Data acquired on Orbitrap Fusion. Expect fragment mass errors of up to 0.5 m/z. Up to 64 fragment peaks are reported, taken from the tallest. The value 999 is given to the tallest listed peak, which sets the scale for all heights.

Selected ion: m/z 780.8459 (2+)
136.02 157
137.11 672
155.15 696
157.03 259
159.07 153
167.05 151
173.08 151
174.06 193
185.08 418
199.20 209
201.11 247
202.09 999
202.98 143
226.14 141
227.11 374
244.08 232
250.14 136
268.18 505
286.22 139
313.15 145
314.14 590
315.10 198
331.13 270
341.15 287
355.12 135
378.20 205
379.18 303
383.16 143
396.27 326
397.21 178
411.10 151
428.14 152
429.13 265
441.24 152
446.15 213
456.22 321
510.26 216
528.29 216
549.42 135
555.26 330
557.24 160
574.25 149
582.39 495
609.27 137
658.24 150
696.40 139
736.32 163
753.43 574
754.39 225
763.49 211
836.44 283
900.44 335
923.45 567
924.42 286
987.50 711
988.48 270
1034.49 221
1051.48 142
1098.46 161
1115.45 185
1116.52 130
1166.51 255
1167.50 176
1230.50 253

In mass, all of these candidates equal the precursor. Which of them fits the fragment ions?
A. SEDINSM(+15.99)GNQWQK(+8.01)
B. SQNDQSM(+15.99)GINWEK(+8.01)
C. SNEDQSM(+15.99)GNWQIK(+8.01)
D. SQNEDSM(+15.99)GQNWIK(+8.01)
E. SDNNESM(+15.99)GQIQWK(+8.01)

Answer: C
Count of matched b and y ions: 2 for A, 5 for B, 14 for C, 7 for D and 4 for E.

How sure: 99%
Marked peaks:
202.09: b_2
987.50: y_8
155.15: y_1
137.11: y_1-H2O
314.14: b_3-NH3
753.43: y_6
268.18: y_2
582.39: y_4
185.08: b_2-NH3
900.44: y_7
396.27: y_3
988.48: y_8 M+1
331.13: b_3
429.13: b_4-NH3
1230.50: y_10
754.39: y_6 M+1
446.15: b_4
378.20: y_3-H2O
174.06: a_2
1115.45: y_9
557.24: b_5-NH3
159.07: imm. W
428.14: b_4-H2O
574.25: b_5
313.15: b_3-H2O
696.40: y_5
250.14: y_2-H2O
1116.52: y_9 M+1